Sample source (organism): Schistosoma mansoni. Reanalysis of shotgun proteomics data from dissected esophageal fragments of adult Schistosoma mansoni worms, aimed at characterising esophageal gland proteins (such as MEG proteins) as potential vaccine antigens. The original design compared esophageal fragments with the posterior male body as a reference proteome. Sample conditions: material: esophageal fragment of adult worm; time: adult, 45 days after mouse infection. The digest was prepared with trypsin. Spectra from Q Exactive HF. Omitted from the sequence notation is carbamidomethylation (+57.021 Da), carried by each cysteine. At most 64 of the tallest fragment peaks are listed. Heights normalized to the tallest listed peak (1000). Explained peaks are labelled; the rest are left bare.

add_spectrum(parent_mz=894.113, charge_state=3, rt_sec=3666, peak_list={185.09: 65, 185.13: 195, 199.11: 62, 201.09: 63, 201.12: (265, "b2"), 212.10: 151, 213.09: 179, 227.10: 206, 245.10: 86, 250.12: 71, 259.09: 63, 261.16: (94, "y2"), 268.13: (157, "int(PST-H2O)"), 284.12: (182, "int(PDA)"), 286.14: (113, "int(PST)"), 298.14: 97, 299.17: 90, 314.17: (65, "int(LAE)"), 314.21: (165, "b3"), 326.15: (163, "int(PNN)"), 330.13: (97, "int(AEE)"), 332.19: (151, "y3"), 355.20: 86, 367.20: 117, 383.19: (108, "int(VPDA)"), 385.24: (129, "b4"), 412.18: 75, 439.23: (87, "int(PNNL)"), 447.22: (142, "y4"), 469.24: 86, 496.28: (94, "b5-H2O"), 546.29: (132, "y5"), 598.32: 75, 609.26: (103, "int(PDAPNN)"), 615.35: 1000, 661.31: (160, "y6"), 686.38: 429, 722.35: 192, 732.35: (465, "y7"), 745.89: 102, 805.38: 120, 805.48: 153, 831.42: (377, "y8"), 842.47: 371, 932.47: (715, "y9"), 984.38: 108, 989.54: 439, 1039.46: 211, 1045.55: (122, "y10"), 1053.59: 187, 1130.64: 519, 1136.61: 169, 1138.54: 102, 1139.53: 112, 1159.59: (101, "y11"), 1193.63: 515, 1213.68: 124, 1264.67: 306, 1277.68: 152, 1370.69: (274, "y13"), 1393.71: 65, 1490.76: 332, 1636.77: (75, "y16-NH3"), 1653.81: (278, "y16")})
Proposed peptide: SILAEEPSTVPDAPNNLTVADVDANK
ID confidence: 99%
Modified residues: none
Elemental formula: C114H186N30O44
Monoisotopic mass: 2679.3239 Da
Bond coverage: 15 of 25
Stretches of unproven order: S1-I2, E5-V10, P11-A13, P14-N15, N25-K26
Looks chimeric with: AINPEAGFFGVAPGTNVK [z=2] - b2 = 185.13, b3 = 299.17, y6 = 615.35, y7 = 686.38, y9 = 842.47, y10 = 989.54, y11 = 1136.61, y12 = 1193.63, y13 = 1264.67, y14 = 1393.71, y15 = 1490.76